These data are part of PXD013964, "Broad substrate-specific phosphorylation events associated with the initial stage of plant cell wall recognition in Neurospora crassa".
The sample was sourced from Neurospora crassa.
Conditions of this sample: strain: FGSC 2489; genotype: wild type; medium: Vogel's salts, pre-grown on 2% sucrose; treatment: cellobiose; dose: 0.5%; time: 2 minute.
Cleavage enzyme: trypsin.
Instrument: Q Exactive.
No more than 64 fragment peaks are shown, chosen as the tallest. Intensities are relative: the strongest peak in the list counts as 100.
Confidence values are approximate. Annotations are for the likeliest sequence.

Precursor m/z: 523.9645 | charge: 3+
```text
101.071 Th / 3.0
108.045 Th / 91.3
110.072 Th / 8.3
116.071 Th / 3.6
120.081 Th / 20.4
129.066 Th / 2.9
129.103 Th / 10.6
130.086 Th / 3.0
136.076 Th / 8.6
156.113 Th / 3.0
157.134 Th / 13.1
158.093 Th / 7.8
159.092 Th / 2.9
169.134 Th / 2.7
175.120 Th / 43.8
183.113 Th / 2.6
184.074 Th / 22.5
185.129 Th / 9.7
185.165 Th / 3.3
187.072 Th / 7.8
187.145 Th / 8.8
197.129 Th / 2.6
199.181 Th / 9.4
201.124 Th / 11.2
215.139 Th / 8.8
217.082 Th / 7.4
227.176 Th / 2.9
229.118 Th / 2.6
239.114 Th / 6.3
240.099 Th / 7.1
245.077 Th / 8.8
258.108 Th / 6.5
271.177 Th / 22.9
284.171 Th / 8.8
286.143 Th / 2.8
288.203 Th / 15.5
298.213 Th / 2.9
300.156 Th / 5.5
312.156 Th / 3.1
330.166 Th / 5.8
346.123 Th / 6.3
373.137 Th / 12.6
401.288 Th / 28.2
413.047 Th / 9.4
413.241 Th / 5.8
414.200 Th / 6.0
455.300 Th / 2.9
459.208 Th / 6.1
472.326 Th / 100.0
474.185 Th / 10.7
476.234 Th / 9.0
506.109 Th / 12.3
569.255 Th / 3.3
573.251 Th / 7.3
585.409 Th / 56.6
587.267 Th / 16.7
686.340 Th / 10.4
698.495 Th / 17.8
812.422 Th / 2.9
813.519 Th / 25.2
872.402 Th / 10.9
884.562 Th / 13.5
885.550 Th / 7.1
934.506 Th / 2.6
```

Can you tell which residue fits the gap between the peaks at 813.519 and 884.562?
Taking the difference yields 71.043, in agreement with alanine (A), residue mass 71.037.

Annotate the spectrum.
472.326 y4 | 585.409 y5 | 175.120 y1 | 401.288 y3 | 813.519 y7 | 271.177 y2-NH3 | 698.495 y6 | 587.267 b5 | 288.203 y2 | 884.562 y8 | 157.134 internal LA-CO | 373.137 internal DEQ | 201.124 internal DL-CO | 872.402 b8 | 474.185 internal TDEQ | 686.340 b6 | 185.129 internal LA | 199.181 internal LL-CO | 187.145 a2 | 215.139 b2 | 245.077 internal DE | 187.072 internal AD | 158.093 y1-NH3 | 217.082 internal TD | 240.099 internal EQ-H2O | 258.108 internal EQ | 346.123 internal TDE | 459.208 b4 | 414.200 internal QVAD | 330.166 b3 | 413.241 internal ADLL | 300.156 internal ADL | 569.255 b5-H2O | 312.156 b3-H2O | 101.071 Q immonium | 298.213 internal LLA | 227.176 internal LL | 455.300 y4-NH3 | 229.118 internal DL | 197.129 b2-H2O

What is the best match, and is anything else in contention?
#1 ITDEQVADLLAILR (confident)